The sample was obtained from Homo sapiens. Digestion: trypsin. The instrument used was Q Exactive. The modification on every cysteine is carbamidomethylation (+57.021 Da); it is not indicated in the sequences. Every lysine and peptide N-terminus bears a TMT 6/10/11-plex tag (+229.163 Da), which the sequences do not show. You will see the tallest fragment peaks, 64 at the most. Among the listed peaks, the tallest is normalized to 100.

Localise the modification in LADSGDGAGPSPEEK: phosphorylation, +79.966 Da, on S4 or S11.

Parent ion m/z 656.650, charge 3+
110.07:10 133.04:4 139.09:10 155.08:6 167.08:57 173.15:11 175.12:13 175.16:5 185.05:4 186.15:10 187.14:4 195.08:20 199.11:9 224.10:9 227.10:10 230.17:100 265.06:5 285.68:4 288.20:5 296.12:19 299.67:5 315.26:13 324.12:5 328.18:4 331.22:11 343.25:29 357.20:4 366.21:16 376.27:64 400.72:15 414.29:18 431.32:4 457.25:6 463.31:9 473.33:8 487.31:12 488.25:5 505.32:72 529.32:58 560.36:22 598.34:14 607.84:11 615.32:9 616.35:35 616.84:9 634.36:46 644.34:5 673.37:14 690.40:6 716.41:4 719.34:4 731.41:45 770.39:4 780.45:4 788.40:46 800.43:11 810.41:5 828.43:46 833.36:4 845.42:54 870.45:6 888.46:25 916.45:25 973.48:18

The peptide is LADSGDGAGPS(ph)PEEK, with the modification on S11. Checked against b6 at 788.40, b7 at 845.42 and b8 at 916.45: S11 fits, no fit for S4.

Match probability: 99%
What each peak is:
155.08: int(GP)
199.11: int(PE-CO)
227.10: int(PE)
230.17: whole tag
265.06: int(PS(ph))
315.26: a1
343.25: b1
357.20: y4-H2O 2+
366.21: y4 2+
376.27: y1
400.72: y5-H3PO4 2+
414.29: b2
487.31: y2-H2O
505.32: y2
529.32: b3
598.34: b4-H2O
616.35: b4
634.36: y3
673.37: b5
731.41: y4
770.39: b6-H2O
788.40: b6
800.43: y5-H3PO4
845.42: b7
888.46: a8
916.45: b8
973.48: b9